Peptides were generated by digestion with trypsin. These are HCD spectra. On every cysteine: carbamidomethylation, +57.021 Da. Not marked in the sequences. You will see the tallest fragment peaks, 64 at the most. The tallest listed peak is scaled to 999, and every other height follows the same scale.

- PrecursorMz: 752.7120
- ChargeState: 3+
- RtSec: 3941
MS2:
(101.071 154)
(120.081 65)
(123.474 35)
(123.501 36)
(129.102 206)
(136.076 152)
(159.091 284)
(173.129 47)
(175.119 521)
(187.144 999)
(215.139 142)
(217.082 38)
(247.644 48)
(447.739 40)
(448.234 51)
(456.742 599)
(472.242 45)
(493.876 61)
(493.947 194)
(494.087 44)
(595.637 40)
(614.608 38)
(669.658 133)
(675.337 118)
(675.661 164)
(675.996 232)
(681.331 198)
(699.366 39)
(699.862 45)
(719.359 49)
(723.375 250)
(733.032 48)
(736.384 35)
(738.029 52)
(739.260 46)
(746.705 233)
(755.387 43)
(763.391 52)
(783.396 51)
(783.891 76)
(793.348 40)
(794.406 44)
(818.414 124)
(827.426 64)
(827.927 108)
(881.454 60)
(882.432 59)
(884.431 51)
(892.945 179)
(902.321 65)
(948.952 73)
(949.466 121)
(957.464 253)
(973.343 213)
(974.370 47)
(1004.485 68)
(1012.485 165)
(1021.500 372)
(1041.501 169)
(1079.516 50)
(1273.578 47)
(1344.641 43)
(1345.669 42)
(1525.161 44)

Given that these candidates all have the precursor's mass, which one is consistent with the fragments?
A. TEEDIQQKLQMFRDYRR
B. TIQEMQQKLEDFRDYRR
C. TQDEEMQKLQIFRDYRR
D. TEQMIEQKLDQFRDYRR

The answer is TIQEMQQKLEDFRDYRR, option B. Number of matched b and y ions: 5 for A, 13 for B, 5 for C and 6 for D.

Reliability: 99%
Peak assignments: y_1 = 175.119, y_3++ = 247.644, y_6++ = 456.742, y_10++ = 699.366, y_11++ = 763.391, y_12++ = 827.426, y_13++ = 892.945, y_14++ = 957.464, y_15++ = 1021.500, y_15+++ = 681.331, b_2 = 215.139, b_4 = 472.242, b_11 = 1344.641, b_16++ = 1041.501, y_6-H2O++ = 447.739, y_6-NH3++ = 448.234, y_12-H2O++ = 818.414, y_13-NH3++ = 884.431, y_14-NH3++ = 948.952, y_15-H2O++ = 1012.485, a_2 = 187.144, precursor-H2O+++ = 746.705, imm(Q) = 101.071, imm(F) = 120.081, imm(Y) = 136.076, y_10++ M+1 = 699.862, y_12++ M+1 = 827.927